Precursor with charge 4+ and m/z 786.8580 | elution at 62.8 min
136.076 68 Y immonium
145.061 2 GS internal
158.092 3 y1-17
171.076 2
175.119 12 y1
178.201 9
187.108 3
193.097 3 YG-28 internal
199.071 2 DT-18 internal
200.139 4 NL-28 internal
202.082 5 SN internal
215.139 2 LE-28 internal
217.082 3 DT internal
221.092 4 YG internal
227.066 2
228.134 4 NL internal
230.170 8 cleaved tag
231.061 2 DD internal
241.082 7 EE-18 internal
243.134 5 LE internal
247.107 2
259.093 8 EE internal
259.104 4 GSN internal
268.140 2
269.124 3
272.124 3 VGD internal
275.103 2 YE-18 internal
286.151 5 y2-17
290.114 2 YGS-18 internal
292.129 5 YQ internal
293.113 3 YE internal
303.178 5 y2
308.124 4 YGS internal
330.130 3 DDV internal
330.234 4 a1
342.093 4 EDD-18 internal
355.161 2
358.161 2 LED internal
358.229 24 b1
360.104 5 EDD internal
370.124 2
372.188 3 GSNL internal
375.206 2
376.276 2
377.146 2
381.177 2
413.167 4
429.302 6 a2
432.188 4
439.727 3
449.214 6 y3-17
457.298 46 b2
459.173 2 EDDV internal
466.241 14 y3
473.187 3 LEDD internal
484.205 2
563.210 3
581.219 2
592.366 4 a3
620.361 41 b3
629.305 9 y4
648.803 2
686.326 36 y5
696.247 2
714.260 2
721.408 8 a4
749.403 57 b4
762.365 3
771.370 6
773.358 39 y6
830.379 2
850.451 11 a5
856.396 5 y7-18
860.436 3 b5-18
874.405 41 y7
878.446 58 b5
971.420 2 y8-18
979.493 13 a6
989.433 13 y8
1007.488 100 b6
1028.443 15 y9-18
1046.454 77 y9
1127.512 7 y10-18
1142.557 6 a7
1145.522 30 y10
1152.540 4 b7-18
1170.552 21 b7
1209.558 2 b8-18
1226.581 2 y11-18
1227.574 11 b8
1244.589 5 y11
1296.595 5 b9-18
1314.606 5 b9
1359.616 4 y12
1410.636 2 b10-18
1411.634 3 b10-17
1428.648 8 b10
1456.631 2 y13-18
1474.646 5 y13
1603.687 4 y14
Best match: [+229.1629]-QVYEEEYGSNLEDDVVGDTSGYYQR (confidence 99%)
Mass error: -0.6 ppm; Backbone bonds with an ion: 24 of 24; From protein: Annexin A5 (Anxa5, P48036); Order not shown by the fragments: none

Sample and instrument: The sample comes from Mus musculus. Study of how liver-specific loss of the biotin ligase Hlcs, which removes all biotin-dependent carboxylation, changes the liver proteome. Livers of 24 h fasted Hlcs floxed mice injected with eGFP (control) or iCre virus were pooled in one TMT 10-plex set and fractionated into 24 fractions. The sample: run type: fraction series; material: liver; genotype: Hlcs floxed; time: 24 h fasted; tmt mix: eGFP-injected control and iCre-injected Hlcs liver knockout; fraction: 5. The proteins underwent trypsin digestion. Spectra were acquired by HCD fragmentation; the instrument was Orbitrap Fusion Lumos.